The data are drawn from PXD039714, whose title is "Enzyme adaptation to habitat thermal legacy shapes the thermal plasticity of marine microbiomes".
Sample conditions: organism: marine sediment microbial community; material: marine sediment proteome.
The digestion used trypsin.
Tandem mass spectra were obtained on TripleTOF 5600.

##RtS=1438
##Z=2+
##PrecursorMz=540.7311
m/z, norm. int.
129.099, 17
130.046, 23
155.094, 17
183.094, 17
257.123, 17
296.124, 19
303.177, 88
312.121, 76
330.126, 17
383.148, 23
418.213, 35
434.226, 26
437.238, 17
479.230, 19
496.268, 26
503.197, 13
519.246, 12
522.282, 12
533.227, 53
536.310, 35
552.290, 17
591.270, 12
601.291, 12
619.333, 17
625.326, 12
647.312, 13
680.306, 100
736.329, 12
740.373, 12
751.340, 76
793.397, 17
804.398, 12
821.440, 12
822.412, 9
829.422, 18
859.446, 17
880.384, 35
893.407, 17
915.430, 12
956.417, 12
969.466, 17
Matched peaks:
* 303.177 = y2
* 312.121 = b3-H2O
* 330.126 = b3
* 418.213 = y3
* 533.227 = y4
* 680.306 = y5
* 751.340 = y6
* 880.384 = y7
ID: EAEAFDDQR
Conf.: 99%
Other candidates: none in contention
Modifications: none
Chemical formula: C44H65N13O19
Theoretical neutral mass: 1079.4520 Da
Mass error: -4.0 ppm
Backbone bonds with an ion: 6 of 8
Measured neutral mass: 1079.448 Da